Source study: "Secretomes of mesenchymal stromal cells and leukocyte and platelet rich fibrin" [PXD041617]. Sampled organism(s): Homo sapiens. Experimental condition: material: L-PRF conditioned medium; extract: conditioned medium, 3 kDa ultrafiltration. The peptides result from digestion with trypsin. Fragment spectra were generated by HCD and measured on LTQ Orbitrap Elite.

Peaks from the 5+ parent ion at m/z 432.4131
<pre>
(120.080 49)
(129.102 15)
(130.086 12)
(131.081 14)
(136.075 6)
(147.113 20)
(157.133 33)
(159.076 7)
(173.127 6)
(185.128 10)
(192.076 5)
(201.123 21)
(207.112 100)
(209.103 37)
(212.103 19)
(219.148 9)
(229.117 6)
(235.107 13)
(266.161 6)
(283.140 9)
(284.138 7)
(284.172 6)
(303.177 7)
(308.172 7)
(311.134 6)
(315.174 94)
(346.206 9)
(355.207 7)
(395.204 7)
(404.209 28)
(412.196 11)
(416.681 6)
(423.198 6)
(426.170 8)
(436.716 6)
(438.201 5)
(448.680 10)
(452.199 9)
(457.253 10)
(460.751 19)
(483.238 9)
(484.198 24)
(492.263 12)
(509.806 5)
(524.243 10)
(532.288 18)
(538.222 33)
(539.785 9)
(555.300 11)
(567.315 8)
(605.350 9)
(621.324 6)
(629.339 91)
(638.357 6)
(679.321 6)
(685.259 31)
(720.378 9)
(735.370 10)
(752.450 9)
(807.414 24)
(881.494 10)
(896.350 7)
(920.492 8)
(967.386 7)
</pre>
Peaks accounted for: 147.11 y1; 284.17 y2; 355.21 y3; 492.26 y4; 605.35 y5; 303.18 y5(2+); 720.38 y6; 807.41 y7; 404.21 y7(2+); 920.49 y8; 460.75 y8(2+); 539.79 y10(2+); 209.10 b2; 308.17 b3; 423.20 b4; 212.10 b4(2+); 538.22 b5; 685.26 b6; 896.35 b8; 448.68 b8(2+); 967.39 b9; 484.20 b9(2+); 129.10 y1-H2O; 130.09 y1-NH3; 266.16 y2-H2O; 395.20 y7-H2O(2+); 283.14 int. PNA
Proposed peptide: AHVDDM[Oxidation]PNALSALSDLHAHK
How sure: secure, 99%
Close rivals: -
Modifications: oxidation on M6
Elemental formula: C91H144N28O31S
Theoretical neutral mass: 2157.0273 Da
Precursor mass error: +0.8 ppm
Cleavages seen: 16 of 19
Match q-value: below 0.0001
Protein match: Hemoglobin subunit alpha (HBA1, P69905)
Species: Homo sapiens
Precursor neutral mass: 2157.029 Da
Termini: one end was not made by the enzyme
Order not shown by the fragments: A1-H2, P7-N8, S11-A12